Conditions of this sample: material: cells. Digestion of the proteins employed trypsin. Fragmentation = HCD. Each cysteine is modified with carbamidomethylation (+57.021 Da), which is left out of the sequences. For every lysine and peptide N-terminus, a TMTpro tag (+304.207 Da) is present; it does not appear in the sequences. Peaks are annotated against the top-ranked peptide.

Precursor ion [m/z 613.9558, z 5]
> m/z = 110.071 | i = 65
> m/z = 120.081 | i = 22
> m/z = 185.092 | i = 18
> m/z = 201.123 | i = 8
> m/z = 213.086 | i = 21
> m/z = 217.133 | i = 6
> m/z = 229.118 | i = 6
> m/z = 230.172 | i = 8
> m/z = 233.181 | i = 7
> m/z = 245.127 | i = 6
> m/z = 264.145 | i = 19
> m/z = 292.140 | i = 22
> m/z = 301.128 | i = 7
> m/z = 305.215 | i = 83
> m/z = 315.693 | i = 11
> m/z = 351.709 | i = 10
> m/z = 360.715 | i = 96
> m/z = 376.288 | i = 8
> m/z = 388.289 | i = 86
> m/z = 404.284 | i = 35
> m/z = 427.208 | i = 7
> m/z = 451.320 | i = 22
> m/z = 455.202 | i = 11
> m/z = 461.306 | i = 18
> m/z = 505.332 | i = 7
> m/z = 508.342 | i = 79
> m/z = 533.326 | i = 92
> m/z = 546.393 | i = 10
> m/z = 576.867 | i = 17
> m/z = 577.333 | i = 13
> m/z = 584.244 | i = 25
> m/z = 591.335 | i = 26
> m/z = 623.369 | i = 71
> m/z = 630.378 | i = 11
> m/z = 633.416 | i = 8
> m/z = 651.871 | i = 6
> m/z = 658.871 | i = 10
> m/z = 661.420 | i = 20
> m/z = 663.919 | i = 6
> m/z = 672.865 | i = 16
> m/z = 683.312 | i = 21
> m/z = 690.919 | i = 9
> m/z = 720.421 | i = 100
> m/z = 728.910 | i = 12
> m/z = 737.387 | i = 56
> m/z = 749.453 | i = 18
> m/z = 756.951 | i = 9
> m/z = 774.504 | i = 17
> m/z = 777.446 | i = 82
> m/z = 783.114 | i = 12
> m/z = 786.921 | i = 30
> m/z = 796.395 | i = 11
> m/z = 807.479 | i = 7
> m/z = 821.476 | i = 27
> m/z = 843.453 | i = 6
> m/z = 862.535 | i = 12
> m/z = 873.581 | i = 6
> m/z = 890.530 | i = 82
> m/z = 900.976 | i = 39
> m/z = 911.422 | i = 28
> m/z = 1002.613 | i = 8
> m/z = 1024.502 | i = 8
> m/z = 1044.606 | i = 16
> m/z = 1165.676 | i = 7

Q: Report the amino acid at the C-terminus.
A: Lysine, symbol K.

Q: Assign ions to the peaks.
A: 451.320 y1 +K, 508.342 y2 +G, 623.369 y3 +N(+0.98), 720.421 y4 +P, 360.715 y4 2+, 576.867 y5 2+ +K, 690.919 y7 2+ +DL, 404.284 b1 +V, 533.326 b2 +E, 630.378 b3 +P, 777.446 b4 +F, 890.530 b5 +L, 1044.606 b7 +PG, 591.335 b8 2+ +H, 672.865 b9 2+ +Y, 737.387 b10 2+ +E, 786.921 b11 2+ +V, 900.976 b13 2+ +LD, 376.288 a1, 505.332 a2, 749.453 a4, 862.535 a5, 185.092 internal PN(+0.98)-CO, 201.123 internal EV-CO, 213.086 internal PN(+0.98), 217.133 internal PF-CO, 229.118 internal EV, 245.127 internal PF, 292.140 internal PGH, 301.128 internal HY, 455.202 internal PGHY, 546.393 internal LK, 584.244 internal PGHYE, 661.420 internal DLK, 683.312 internal PGHYEV, 774.504 internal LDLK, 110.071 imm. H, 120.081 imm. F, 305.215 whole tag

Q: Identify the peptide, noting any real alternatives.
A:
1. VEPFLPGHYEVLDLKPN(+0.98)GK, probability 99%

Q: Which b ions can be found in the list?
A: b1, b2, b3, b4, b5, b7, b8, b9, b10, b11 and b13.

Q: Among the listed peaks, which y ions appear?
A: y1, y2, y3, y4, y5 and y7.

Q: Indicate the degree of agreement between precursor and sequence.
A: Expected m/z 613.9557; deviation +0.2 ppm.